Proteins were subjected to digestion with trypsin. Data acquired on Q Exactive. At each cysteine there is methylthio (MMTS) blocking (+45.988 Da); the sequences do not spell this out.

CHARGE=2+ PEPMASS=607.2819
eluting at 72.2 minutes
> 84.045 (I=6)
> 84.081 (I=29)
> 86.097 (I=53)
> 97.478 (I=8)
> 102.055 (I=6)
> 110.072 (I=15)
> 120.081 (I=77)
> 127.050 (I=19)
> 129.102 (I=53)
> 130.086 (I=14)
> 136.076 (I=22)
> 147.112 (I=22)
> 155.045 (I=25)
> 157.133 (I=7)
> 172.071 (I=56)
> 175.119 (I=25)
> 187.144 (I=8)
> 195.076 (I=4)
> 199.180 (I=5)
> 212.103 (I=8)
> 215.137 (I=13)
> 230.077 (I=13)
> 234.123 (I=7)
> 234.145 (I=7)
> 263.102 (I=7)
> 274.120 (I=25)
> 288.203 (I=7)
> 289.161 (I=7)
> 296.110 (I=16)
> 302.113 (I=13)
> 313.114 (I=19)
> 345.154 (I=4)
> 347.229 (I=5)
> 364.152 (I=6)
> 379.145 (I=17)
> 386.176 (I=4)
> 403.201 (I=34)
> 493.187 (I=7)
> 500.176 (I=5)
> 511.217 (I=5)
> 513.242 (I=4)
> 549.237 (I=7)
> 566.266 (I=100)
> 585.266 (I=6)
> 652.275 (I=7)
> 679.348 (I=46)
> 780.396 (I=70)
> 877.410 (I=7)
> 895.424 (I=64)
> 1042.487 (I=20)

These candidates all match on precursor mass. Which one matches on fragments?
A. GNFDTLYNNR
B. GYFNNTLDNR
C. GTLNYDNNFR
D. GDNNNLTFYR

Selected: A, GNFDTLYNNR. b and y ions matched: 9 for A, 2 for B, 1 for C and 1 for D.

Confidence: secure, 99%
Fragment annotation: 86.10 -> L/I immonium, 120.08 -> F immonium, 136.08 -> Y immonium, 155.05 -> b(2)-NH3, 172.07 -> b(2), 175.12 -> y(1), 187.14 -> internal TL-CO, 215.14 -> internal TL, 263.10 -> internal FD, 289.16 -> y(2), 302.11 -> b(3)-NH3, 364.15 -> internal FDT, 386.18 -> y(3)-NH3, 403.20 -> y(3), 549.24 -> y(4)-NH3, 566.27 -> y(4), 679.35 -> y(5), 780.40 -> y(6), 877.41 -> y(7)-H2O, 895.42 -> y(7), 1042.49 -> y(8)